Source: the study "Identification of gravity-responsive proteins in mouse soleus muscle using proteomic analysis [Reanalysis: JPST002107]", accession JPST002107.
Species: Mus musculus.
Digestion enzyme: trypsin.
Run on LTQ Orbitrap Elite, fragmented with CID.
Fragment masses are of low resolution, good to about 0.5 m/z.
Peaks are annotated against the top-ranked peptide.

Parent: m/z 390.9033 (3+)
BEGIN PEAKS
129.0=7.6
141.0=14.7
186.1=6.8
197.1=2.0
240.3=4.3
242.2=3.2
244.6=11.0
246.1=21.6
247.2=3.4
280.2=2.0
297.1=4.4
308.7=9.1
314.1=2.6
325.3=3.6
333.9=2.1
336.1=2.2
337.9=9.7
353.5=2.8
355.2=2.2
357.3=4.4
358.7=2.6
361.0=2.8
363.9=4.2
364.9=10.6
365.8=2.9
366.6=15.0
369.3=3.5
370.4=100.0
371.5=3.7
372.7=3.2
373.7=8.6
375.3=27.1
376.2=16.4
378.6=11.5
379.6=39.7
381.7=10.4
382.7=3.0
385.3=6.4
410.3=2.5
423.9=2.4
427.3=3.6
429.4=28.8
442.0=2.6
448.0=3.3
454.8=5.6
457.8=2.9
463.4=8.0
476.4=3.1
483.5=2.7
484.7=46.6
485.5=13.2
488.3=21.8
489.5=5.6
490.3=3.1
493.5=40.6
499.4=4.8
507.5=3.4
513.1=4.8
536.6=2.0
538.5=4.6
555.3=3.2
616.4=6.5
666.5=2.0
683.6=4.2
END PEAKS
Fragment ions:
246.1  y2 +AR
375.3  y3 +E
488.3  y4 +L
244.6  y4^2
616.4  y5 +K
308.7  y5^2
429.4  y7^2 +IQ
493.5  y8^2 +Q
314.1  b2 +K[Carbamidomethyl]Q
427.3  b3 +I
555.3  b4 +Q
489.5  y4 M+1
Hits:
* K[Carbamidomethyl]QIQKLEAR, weak
* [Carbamidomethyl]-KQIQKLEAR, very weak
* [Carbamidomethyl]-KQLQKLEAR, very weak
Observed mass: 1169.688 Da